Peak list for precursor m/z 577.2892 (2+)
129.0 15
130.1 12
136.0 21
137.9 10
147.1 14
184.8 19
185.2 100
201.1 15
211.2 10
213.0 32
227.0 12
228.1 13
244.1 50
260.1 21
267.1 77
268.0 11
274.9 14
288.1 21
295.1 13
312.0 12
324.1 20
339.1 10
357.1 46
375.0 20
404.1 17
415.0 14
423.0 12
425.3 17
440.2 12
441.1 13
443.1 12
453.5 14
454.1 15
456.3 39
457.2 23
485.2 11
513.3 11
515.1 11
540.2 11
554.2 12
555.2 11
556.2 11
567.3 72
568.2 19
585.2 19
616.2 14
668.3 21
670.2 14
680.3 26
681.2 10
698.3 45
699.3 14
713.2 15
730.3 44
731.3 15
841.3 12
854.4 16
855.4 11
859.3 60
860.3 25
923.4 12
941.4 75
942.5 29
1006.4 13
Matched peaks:
mz,ion
147.1,y1
260.1,y2
456.3,y4
616.2,y5
730.3,y6
859.3,y7
1006.4,y8
295.1,b2
698.3,b5
680.3,b5-H2O
267.1,a2
670.2,a5
699.3,b5 M+1
731.3,y6 M+1
860.3,y7 M+1
Sequence: FFENC(+57.02)PVLK, 0.98
Modified residues: carbamidomethylation on C5
Molecular formula: C54H80N12O14S
Monoisotopic mass: 1152.5638 Da
Bonds covered: 7 of 8
From protein: Arginine--tRNA ligase (argS, Q10XL4)
Residues: 542-550
Precursor neutral mass: 1152.564 Da
Order not fixed by the main ion series: P6-V7

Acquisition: This sample is of Trichodesmium erythraeum IMS101 origin. Sample details: strain: IMS101. Proteins were cut into peptides with trypsin. Instrument = Orbitrap Fusion. Fragment m/z values are accurate only to about 0.5.